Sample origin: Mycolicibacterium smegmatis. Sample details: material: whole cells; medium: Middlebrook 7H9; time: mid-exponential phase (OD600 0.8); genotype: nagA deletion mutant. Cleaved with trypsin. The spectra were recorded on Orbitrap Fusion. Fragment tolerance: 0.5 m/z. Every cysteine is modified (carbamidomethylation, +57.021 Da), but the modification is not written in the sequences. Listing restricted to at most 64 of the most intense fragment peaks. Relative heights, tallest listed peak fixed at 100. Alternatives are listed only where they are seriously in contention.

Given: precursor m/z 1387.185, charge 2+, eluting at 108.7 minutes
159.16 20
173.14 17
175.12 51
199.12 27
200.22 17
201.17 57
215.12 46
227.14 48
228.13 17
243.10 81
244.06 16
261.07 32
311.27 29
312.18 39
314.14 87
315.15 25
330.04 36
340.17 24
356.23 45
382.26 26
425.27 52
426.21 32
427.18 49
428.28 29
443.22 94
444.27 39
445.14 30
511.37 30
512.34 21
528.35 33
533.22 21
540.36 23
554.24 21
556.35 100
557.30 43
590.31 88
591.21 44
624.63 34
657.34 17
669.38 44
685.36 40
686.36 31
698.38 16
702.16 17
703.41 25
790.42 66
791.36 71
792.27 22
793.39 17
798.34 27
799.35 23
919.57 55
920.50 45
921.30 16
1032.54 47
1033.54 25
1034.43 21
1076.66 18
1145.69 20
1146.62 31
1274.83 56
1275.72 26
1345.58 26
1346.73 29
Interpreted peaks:
175.12: y1
533.22: y4
590.31: y5
703.41: y6
790.42: y7
919.57: y8
1032.54: y9
1145.69: y10
1274.83: y11
1345.58: y12
243.10: b2
314.14: b3
443.22: b4
556.35: b5
669.38: b6
798.34: b7
425.27: b4-H2O
215.12: a2
528.35: a5
557.30: b5 iso1
591.21: y5 iso1
1033.54: y9 iso1
1275.72: y11 iso1
Putative peptide: IEAELLELDDESAAELLESIGQTER [99%]
PTMs: none; Molecular formula: C117H193N29O48; Theoretical neutral mass: 2772.3553 Da; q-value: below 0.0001; Protein match: Ribosome-binding ATPase YchF (ychF, A0R2T0); Location: 238-262; Protein's organism: Mycolicibacterium smegmatis; Residues whose order the peaks leave open: I1-E2, L8-A13, Q22-E24